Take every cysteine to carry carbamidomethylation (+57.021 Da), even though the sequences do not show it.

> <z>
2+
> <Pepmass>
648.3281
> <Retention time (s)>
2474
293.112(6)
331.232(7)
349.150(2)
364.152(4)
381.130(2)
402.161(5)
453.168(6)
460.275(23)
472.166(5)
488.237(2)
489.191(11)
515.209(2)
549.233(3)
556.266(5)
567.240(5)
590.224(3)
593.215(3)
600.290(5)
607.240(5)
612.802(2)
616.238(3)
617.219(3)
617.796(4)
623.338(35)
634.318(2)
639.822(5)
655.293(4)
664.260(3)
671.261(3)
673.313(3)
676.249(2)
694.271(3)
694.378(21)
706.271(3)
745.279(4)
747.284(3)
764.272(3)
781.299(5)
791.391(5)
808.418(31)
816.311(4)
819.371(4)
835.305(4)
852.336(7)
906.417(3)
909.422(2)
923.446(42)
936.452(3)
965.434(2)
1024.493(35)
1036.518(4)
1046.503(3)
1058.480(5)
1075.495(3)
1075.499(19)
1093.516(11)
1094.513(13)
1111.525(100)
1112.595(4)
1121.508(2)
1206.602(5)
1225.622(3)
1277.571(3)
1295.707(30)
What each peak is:
ion	m/z
y10	1111.525
y8	923.446
y5	623.338
y9	1024.493
y7	808.418
y4	460.275
y6	694.378
y10-H2O 13C	1094.513
y10-H2O	1093.516
y3	331.232
internal YE	293.112
y10++	556.266
y11-H2O	1206.602
y7-NH3	791.391
internal TDNA	402.161
internal AYE	364.152
b7	673.313
y8-NH3	906.417
internal NAY	349.150
b5	488.237
y11++	612.802
Proposed sequence: ALSTDNAYEALK
Match confidence: 0.99
Modified residues: none | Theoretical neutral mass: 1294.6405 Da | Share of listed intensity explained: 64% | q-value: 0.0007 | Residues the ladder does not order: A10-K12

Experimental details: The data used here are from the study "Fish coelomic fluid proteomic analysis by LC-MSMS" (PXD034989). Proteins were cut into peptides with trypsin. The instrument used was timsTOF Pro.